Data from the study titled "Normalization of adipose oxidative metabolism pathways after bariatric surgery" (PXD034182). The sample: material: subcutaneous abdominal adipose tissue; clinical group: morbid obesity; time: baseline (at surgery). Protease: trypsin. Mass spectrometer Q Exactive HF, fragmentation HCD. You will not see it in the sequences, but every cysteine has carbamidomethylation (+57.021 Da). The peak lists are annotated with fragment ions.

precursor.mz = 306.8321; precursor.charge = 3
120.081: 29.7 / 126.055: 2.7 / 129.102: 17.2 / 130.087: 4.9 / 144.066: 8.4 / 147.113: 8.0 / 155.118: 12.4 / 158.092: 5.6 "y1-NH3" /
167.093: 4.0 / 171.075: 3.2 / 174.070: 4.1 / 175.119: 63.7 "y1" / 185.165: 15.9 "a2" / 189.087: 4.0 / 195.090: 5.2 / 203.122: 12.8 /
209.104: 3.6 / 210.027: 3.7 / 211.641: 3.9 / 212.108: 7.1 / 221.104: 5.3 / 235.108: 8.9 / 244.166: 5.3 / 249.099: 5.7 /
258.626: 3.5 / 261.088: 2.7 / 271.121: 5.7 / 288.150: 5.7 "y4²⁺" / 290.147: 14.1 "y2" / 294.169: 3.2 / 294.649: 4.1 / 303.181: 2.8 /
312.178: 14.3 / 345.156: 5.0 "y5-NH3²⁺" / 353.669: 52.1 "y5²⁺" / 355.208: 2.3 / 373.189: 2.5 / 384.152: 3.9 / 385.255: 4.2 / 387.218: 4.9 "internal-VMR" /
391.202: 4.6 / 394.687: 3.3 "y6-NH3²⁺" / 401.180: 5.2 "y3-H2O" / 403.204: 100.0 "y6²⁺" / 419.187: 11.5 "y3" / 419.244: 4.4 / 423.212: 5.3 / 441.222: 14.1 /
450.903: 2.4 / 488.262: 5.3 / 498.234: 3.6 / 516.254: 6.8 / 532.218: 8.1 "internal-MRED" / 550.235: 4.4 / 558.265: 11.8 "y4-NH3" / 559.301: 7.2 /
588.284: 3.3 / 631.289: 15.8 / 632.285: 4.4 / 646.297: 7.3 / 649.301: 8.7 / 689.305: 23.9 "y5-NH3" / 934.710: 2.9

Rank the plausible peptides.
IVMREDR
How sure: secure, 99%